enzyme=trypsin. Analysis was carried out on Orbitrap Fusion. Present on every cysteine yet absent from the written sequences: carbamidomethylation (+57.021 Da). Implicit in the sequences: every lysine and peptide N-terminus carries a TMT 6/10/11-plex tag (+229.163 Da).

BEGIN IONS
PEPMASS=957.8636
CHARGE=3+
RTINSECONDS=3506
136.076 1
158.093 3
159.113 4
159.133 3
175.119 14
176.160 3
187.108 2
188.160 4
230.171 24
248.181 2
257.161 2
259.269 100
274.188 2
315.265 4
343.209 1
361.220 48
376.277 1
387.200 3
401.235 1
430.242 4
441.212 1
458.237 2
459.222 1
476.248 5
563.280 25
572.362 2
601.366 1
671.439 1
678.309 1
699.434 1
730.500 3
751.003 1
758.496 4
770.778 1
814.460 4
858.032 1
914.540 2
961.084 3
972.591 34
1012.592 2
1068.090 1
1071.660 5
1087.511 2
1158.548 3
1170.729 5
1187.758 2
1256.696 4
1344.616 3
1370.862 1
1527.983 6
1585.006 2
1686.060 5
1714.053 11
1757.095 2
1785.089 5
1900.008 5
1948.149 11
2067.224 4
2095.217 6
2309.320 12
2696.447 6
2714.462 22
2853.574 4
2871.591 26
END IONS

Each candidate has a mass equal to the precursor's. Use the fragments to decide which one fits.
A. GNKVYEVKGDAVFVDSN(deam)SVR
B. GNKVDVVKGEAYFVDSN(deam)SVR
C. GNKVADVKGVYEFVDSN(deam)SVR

GNKVDVVKGEAYFVDSN(deam)SVR, choice B. The matched b and y ions number 11 for A, 22 for B and 11 for C.

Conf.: 0.99
Matched peaks: 136.076 = imm Y, 158.093 = y(1)-NH3, 159.113 = int. SV-CO, 175.119 = y(1), 187.108 = int. SV, 230.171 = tag ion, 257.161 = y(2)-NH3, 274.188 = y(2), 343.209 = y(3)-H2O, 361.220 = y(3), 401.235 = b(2), 458.237 = y(4)-H2O, 459.222 = y(4)-NH3, 476.248 = y(4), 563.280 = y(5), 572.362 = int. KVD, 678.309 = y(6), 730.500 = a(3), 758.496 = b(3), 972.591 = b(5), 1071.660 = b(6), 1087.511 = y(9), 1158.548 = y(10), 1170.729 = b(7), 1344.616 = y(12), 1527.983 = b(8), 1585.006 = b(9), 1686.060 = a(10), 1714.053 = b(10), 1757.095 = a(11), 1785.089 = b(11), 1900.008 = y(15), 1948.149 = b(12), 2067.224 = a(13), 2095.217 = b(13), 2309.320 = b(15), 2871.591 = precursor